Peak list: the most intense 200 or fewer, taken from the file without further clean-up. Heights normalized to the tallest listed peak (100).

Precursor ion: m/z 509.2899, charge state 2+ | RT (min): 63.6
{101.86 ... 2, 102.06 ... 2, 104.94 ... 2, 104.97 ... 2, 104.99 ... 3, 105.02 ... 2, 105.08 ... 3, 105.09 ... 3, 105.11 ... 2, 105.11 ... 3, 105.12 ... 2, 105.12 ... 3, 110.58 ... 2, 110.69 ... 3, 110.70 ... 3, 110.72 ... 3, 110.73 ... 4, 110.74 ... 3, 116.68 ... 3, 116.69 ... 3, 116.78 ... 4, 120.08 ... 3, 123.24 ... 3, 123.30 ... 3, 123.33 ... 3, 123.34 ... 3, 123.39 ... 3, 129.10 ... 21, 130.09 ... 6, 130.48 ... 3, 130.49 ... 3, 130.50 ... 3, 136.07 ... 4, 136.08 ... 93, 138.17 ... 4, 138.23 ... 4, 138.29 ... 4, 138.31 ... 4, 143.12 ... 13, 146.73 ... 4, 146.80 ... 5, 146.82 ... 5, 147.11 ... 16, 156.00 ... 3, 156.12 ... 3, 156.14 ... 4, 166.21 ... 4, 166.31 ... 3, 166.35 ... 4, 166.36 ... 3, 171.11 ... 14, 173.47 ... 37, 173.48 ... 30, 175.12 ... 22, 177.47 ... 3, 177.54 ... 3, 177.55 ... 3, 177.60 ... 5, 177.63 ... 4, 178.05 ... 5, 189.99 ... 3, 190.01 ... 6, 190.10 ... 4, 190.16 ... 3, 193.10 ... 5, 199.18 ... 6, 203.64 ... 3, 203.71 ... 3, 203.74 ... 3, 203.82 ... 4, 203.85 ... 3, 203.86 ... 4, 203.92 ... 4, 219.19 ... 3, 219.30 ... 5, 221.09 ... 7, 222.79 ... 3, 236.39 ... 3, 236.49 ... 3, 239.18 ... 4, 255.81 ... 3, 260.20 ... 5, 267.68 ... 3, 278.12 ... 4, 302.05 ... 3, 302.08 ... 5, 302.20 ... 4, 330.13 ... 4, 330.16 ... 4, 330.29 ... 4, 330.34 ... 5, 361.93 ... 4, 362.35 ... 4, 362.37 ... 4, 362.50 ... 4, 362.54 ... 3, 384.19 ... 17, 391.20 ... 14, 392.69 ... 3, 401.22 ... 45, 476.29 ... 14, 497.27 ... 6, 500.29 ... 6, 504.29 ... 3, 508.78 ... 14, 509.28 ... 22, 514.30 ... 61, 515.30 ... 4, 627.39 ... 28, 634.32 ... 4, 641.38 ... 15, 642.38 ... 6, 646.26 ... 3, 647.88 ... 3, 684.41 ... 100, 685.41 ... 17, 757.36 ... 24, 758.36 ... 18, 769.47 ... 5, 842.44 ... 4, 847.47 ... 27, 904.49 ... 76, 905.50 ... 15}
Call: LGYGILPER [99%]
Modified residues: none
Molecular formula: C47H76N12O13
Calculated monoisotopic mass: 1016.5655 Da
Precursor mass error: -0.2 ppm
Intensity explained: 53%
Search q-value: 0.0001
Protein match: Histidinol-phosphate aminotransferase (hisC, Q72DA0)
Location: 242-250
Precursor neutral mass: 1016.565 Da
Stretches of unproven order: P7-E8
Assigned peaks:
684.41  y6
136.08  imm Y
904.49  y8
514.30  y4
401.22  y3
627.39  y5
847.47  y7
175.12  y1
685.41  y6 iso1
384.19  y3-NH3
905.50  y8 iso1
391.20  b4
476.29  a5
171.11  b2
143.12  a2
221.09  internal-GY
497.27  y4-NH3
500.29  p-H2O++
193.10  internal-GY-CO
278.12  internal-GYG
515.30  y4 iso1
504.29  b5
102.06  imm E

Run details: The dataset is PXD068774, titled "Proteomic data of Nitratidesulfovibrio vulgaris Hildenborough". The analysed material came from Nitratidesulfovibrio vulgaris str. Hildenborough. The study examines how the sulfonamide antibiotic sulfamethoxazole (SMX) affects the physiology and proteome of the sulfate-reducing bacterium Nitratidesulfovibrio vulgaris Hildenborough, which transforms SMX anaerobically. Triplicate cultures grown on hydrogen plus acetate with sulfate, with or without 100 µM SMX, and SMX cultures grown with lactate and sulfate were harvested in stationary phase for label-free shotgun proteomics. Sample details: strain: Hildenborough DSM 644; material: whole cell pellet; treatment: no sulfamethoxazole; dose: 0 µM; medium: hydrogen, acetate, sulfate; time: day 31, late stationary phase; extract: tryptic digest of crude extract. The proteins had been digested by trypsin. Note that the data were acquired on Orbitrap Fusion with HCD fragmentation.